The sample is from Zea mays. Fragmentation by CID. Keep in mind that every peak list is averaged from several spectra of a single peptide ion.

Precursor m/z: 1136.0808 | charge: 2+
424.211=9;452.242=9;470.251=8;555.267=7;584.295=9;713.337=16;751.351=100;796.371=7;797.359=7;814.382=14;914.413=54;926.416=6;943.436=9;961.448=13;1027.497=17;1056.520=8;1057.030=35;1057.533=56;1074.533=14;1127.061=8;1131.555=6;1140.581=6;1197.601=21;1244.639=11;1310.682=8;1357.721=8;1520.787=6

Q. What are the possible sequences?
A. SAPTLNETFLGLLYPTENYK (99%)

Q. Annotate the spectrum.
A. y3 (424.211) | b5-H2O (452.242) | b5 (470.251) | internal-PTLNE (555.267) | b6 (584.295) | b7 (713.337) | y6 (751.351) | b8-H2O (796.371) | b8-NH3 (797.359) | b8 (814.382) | y7 (914.413) | b9-H2O (943.436) | b9 (961.448) | y8 (1027.497) | b10-H2O (1056.520) | y18^2+ (1057.030) | y18^2+ iso1 (1057.533) | b10 (1074.533) | p-H2O^2+ (1127.061) | b11 (1131.555) | y9 (1140.581) | y10 (1197.601) | b12 (1244.639) | y11 (1310.682) | b13 (1357.721) | b14 (1520.787)

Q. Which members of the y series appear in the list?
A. y3, y6, y7, y8, y9, y10, y11 and y18.

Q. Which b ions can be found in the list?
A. b5, b6, b7, b8, b9, b10, b11, b12, b13 and b14.